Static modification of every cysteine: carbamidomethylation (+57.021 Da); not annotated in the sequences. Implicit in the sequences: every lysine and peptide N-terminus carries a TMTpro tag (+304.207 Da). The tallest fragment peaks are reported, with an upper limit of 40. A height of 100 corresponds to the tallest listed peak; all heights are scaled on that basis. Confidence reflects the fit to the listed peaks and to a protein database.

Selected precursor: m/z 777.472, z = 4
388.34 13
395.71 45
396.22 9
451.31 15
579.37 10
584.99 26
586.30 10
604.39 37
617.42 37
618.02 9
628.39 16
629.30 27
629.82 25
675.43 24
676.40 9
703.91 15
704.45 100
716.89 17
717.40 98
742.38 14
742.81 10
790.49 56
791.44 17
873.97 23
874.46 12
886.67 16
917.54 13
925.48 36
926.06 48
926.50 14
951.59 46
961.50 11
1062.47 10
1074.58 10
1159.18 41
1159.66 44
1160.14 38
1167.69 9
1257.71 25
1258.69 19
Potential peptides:
1. VLSAVPITTSSGKPVTGLPNQK | 99%
Intensity explained: 42%
Backbone bonds with an ion: 11 of 21
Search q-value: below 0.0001
Protein match: Phytase-like domain-containing protein (KY5_0552, A0A291Q1F8)
Residues: 142-163
Species: Streptomyces formicae
Observed mass: 3105.859 Da
What each peak is: y4(2+) (395.71); y1 (451.31); y2 (579.37); b3-H2O (586.30); b3 (604.39); y9(2+) (629.30); b4 (675.43); y4 (790.49); y4 M+1 (791.44); y11(2+) (873.97); y12(2+) (917.54); b13(2+) (926.06); y13(2+) (961.50); y15(2+) (1062.47); b16(2+) (1074.58); b18(2+) (1159.66); y9 (1257.71); y9 M+1 (1258.69)

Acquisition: The origin of the sample is Streptomyces formicae. The sample: material: whole-cell biomass; medium: SFM agar; time: 5 days growth. The enzyme used for digestion was trypsin. Instrument used: Orbitrap Eclipse. Fragmentation used: CID. Fragment masses are of low resolution, good to about 0.5 m/z.